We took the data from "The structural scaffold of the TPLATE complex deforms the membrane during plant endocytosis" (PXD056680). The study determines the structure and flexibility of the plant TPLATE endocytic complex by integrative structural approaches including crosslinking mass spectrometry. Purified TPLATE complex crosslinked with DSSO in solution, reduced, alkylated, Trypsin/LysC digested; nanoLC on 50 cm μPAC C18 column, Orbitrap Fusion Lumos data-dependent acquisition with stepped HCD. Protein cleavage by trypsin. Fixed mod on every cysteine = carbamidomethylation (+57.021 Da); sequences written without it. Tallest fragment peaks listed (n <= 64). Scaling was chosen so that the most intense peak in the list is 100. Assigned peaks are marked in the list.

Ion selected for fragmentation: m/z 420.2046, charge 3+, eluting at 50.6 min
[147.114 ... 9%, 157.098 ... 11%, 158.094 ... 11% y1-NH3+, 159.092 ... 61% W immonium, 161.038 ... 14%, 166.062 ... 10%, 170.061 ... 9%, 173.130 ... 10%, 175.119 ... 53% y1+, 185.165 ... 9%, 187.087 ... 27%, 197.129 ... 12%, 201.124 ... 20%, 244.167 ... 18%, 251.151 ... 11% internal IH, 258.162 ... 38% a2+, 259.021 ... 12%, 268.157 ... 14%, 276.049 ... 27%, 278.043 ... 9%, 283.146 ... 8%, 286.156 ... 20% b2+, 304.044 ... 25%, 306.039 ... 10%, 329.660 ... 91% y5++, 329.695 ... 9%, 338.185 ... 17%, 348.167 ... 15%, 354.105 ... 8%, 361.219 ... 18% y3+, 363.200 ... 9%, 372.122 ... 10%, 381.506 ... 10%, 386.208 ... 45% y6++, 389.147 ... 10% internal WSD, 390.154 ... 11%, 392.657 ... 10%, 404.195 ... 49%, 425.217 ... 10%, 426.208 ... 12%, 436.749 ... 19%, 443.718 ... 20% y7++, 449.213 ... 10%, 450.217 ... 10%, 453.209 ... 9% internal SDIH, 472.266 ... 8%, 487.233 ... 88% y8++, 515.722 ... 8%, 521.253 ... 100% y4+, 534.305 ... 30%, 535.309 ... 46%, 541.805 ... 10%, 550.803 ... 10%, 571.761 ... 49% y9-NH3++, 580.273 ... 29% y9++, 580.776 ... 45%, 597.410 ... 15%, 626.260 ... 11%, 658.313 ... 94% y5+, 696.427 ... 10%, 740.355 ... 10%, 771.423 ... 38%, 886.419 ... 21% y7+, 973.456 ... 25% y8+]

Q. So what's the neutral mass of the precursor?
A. First m/z − 1.00728, then × 3: 1257.592 Da.

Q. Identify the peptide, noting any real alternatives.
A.
  VWSDIHCSVR (confident, 99%)

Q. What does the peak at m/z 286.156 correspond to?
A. The peak at m/z 286.156 is the ion b2+, which here means the first 2 residues (VW), charge 1+.